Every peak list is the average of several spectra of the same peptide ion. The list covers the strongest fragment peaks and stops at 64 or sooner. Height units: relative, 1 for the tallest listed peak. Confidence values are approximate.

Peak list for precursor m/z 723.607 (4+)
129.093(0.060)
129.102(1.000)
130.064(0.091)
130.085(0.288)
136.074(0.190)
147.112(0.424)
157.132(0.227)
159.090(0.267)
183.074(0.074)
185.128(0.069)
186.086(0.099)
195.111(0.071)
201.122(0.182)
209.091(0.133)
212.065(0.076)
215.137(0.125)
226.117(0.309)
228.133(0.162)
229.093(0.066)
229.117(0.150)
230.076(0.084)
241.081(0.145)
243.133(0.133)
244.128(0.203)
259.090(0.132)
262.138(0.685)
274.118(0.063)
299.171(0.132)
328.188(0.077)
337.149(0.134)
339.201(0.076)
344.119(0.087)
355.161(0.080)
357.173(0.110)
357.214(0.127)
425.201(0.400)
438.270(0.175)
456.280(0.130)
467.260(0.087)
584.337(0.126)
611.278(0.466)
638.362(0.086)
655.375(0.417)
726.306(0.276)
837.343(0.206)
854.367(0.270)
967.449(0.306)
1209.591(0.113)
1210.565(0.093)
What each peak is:
147.112	y1
262.138	y2
425.201	y3
611.278	y4
726.306	y5
854.367	y6
967.449	y7
1209.591	y9
229.117	b2
357.214	b3
456.280	b4
584.337	b5
655.375	b6
328.188	b6^2
129.102	y1-H2O
130.085	y1-NH3
244.128	y2-H2O
837.343	y6-NH3
339.201	b3-H2O
438.270	b4-H2O
201.122	a2
157.132	AL-CO internal
185.128	AL internal
186.086	AN internal
215.137	LE-CO internal
228.133	VQ internal
229.093	NN internal
230.076	ND internal
241.081	EE-H2O internal
243.133	LE internal
259.090	EE internal
299.171	VQA internal
344.119	NND internal
357.173	LEN internal
136.074	immonium Y
159.090	immonium W
Potential peptides: {"LDKVQALEEANNDLENKIQDWYDK": 0.99}
Mods: none | Formula: C126H195N33O45 | Calculated monoisotopic mass: 2890.3985 Da | Share of listed intensity explained: 86% | Species: Homo sapiens

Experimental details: Sample origin: Homo sapiens. MS/MS fragmentation: HCD.